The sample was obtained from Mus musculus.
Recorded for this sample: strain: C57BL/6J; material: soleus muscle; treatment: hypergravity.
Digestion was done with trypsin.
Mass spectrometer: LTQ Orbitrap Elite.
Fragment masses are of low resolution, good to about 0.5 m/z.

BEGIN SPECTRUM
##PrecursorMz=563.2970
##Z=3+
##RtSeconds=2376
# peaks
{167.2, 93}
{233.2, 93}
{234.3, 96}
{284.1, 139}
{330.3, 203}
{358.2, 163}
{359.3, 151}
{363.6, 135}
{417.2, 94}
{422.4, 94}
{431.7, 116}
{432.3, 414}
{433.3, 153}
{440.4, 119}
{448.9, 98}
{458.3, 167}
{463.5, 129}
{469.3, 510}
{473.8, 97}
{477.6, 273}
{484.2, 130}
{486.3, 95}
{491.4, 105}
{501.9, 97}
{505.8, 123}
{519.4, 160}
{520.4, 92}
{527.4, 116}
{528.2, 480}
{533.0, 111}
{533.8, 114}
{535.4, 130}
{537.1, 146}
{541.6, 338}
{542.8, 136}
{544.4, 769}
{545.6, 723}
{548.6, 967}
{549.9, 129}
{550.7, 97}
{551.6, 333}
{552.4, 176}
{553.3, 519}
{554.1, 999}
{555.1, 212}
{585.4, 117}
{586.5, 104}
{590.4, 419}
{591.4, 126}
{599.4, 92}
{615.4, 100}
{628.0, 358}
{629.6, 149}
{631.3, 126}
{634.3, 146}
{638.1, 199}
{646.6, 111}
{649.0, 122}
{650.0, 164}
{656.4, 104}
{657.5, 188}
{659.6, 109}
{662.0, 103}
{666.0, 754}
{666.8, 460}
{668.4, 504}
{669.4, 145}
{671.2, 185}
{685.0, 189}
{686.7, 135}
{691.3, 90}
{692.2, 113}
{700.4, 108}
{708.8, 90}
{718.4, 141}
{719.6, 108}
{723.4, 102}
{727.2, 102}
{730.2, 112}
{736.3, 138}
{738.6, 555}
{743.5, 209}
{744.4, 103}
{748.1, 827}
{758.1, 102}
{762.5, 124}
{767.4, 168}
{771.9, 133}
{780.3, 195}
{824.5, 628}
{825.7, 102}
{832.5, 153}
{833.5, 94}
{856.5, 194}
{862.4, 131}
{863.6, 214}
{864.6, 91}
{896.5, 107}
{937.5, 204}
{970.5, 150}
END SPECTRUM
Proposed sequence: H(+57.02)YGGLTGLNKAETAAK
Confidence in the match: 0.35
Alternative assignments: (+57.02)-HYGGLTGLNKAETAAK (confidence 0.35)
These differ only in where the modification sits.
Precursor neutral mass: 1686.869 Da
Peaks accounted for for the leading candidate: y14^2+ = 666.0 | b6-H2O = 668.4 | y6 = 590.4 | b7 = 743.5 | b8 = 856.5 | b12^2+ = 650.0 | b2 = 358.2 | y5 = 519.4 | y8 = 832.5 | b9 = 970.5 | b6-H2O 13C = 669.4 | y7 = 718.4 | b10^2+ = 549.9 | y6 13C = 591.4 | b11^2+ or b5 = 585.4 | b13^2+ or y7-H2O = 700.4 | b7 13C = 744.4 | y10^2+ = 501.9 | y8 13C = 833.5